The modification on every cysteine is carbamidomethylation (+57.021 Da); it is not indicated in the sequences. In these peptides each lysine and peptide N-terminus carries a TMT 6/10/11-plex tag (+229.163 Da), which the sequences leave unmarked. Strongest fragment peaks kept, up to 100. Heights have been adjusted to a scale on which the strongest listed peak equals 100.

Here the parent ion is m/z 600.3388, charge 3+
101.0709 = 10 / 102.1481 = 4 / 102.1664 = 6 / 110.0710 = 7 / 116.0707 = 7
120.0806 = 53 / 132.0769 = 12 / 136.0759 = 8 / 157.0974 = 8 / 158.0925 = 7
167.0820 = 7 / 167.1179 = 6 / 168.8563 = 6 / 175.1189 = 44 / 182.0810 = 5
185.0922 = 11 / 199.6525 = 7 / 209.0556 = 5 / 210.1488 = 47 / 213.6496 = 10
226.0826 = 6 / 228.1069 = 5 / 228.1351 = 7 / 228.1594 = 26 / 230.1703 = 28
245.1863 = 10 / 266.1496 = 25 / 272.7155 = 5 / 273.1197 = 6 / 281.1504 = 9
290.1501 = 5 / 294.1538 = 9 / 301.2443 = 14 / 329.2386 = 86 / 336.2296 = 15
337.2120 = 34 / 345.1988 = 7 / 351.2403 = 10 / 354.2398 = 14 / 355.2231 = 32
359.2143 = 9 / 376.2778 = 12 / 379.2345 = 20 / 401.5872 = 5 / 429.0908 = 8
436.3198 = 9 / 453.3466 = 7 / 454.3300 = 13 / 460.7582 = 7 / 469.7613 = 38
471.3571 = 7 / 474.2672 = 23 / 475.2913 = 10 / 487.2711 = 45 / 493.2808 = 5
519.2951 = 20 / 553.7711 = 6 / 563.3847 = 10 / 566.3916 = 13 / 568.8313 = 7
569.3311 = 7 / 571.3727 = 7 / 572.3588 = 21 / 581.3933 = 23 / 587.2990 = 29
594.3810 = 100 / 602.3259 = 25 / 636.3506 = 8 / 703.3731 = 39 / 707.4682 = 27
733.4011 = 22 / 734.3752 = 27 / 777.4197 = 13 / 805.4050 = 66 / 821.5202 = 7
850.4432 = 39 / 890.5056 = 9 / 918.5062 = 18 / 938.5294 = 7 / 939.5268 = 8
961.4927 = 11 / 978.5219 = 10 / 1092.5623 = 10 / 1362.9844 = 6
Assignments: b4+ 594.3810; b1+ 329.2386; imm. F 120.0806; y1+ 175.1189; y7+ 850.4432; y6+ 703.3731; cleaved tag 230.1703; b5+ 707.4682; y5+ 602.3259; int(PPA) 266.1496; y4+ 474.2672; int(PPAI) 379.2345; a1+ 301.2443; imm. Q 101.0709; y1-NH3+ 158.0925; y2-NH3+ 273.1197; int(PPAIN) 493.2808
Assignment: VPPAINQFTQALDR
Estimated probability: 0.99
Mods: only the fixed ones; Formula: C78[13C]4H132N21[15N]O23; Matched intensity: 38%; Precursor neutral mass: 1797.995 Da

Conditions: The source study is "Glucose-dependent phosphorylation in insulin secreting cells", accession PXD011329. The specimen is from Rattus norvegicus. Recorded for this sample: strain: INS-1E; material: cell lysate; medium: Krebs-Ringer bicarbonate HEPES buffer; multiplexed conditions: high glucose 16.7 mM and low glucose 2.5 mM at 5, 30 and 60 min. Proteins were proteolysed with trypsin. Mass spectrometer used: LTQ Orbitrap Elite.